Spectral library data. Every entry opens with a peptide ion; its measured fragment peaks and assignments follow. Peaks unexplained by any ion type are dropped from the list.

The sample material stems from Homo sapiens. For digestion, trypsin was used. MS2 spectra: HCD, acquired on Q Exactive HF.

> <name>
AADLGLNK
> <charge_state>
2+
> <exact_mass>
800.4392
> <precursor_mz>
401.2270
# m/e	relative abundance	annotation
129.102	824	y1-H2O
130.086	252	y1-NH3
143.081	999	b2
147.113	456	y1
243.145	121	y2-H2O
244.129	254	y2-NH3
258.108	683	b3
261.155	754	y2
285.155	117	internal-GLN
286.139	508	internal-DLG
357.177	95	internal-ADLG
374.240	149	y3
399.223	105	internal-DLGL
414.232	57	y4-NH3
431.261	834	y4
544.346	525	y5
641.362	77	y6-H2O
642.349	68	y6-NH3
659.371	886	y6
730.407	267	y7
Estimated confidence: high

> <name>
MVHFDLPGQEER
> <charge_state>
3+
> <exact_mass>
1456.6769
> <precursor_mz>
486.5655
# m/e	relative abundance	annotation
120.081	855	imm(F)
175.119	583	y1
358.173	264	y6²⁺
368.175	288	b3
400.162	602	internal-HFD
433.204	371	y3
561.266	178	y4
618.283	999	y5
630.270	582	b5
715.340	461	y6
743.358	356	b6
Estimated confidence: high